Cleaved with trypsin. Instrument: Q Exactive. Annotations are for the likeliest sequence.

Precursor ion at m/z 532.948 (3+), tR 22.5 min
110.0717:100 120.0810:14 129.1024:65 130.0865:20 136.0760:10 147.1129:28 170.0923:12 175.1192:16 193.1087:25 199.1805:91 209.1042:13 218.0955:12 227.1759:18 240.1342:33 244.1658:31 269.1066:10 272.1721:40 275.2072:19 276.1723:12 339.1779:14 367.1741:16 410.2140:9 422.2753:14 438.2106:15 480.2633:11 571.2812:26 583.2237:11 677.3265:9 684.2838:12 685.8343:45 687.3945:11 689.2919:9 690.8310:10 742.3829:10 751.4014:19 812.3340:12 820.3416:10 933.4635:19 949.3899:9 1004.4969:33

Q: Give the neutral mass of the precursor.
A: Neutral mass: 1595.822 Da; formula: (m/z − 1.00728) × 3.

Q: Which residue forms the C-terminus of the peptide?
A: That is lysine (K).

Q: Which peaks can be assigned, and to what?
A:
147.11  y1
275.21  y2
422.28  y3
687.39  y5
933.46  y7
1004.50  y8
571.28  y9 2+
685.83  y12 2+
742.38  y13 2+
227.18  b2
129.10  y1-H2O
130.09  y1-NH3
677.33  y12-NH3 2+
199.18  a2
209.10  int. AH
276.17  int. FK
367.17  int. TGAH
110.07  immonium H
120.08  immonium F

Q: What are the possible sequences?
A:
1. LLTGAHAMDQHFKK (confidence 99%)

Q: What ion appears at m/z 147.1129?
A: m/z: 147.1129 | Ion: y1 | Description: the last residue (K), charge 1+